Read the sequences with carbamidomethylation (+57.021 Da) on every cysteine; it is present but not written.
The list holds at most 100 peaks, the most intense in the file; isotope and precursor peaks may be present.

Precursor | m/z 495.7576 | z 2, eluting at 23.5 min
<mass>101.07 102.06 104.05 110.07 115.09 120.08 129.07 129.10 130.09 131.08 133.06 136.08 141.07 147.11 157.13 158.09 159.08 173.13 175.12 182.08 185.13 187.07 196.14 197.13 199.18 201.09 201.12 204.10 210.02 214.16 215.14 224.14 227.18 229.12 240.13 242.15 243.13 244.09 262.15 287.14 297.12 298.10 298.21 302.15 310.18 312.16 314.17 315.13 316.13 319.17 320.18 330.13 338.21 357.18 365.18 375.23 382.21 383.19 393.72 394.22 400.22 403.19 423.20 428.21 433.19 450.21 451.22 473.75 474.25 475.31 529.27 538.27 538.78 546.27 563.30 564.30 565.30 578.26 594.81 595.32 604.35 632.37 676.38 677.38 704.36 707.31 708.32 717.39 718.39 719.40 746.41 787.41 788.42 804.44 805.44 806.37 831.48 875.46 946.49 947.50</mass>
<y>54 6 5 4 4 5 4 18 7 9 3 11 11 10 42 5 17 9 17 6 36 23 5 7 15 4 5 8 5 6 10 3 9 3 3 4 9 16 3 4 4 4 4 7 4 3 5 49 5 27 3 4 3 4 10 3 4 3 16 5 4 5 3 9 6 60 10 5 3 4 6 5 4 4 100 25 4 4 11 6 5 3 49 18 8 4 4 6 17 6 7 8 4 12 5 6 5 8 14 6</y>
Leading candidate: ADQIIMGSR
Match probability: 0.99
Modifications: none; Chemical formula: C40H71N13O14S; Theoretical neutral mass: 989.4964 Da; Mass error: +4.3 ppm; Matched intensity: 58%; Neutral mass: 989.501 Da
Peaks accounted for:
ion	m/z
immonium Q	101.07
immonium M	104.05
y1-NH3	158.09
a2	159.08
y1	175.12
b2	187.07
internal-II-CO	199.18
internal-QI-CO	214.16
internal-II	227.18
internal-QI	242.15
internal-DQ	244.09
y2	262.15
a3	287.14
b3-H2O	297.12
b3-NH3	298.10
y3-NH3	302.15
b3	315.13
b3 iso1	316.13
y3	319.17
y3 iso1	320.18
internal-DQI	357.18
y7-H2O²⁺	393.72
y7-H2O²⁺ iso1	394.22
a4	400.22
b4	428.21
y4-NH3	433.19
y4	450.21
y4 iso1	451.22
y5-NH3	546.27
y5	563.30
y5 iso1	564.30
y6	676.38
y6 iso1	677.38
y7-NH3	787.41
y7-NH3 iso1	788.42
y7	804.44
y7 iso1	805.44
Further peaks fit a co-eluting peptide: IAILEAENTQQKK (3+), giving y1 147.11, b2 185.13, b3 298.21, y5 632.37, y6 746.41, y7 875.46, y8 946.49

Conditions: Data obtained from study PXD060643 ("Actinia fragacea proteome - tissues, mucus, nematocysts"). Sampled organism(s): Actinia fragacea. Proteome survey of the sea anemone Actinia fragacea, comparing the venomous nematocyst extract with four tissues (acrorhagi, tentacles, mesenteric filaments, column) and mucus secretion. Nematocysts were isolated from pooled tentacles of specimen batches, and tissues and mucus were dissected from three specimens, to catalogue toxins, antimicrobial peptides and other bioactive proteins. Recorded for this sample: extract: SDT buffer protein extract, trypsin digest. The peptides result from digestion with trypsin. Fragmentation: HCD; instrument: Q Exactive HF.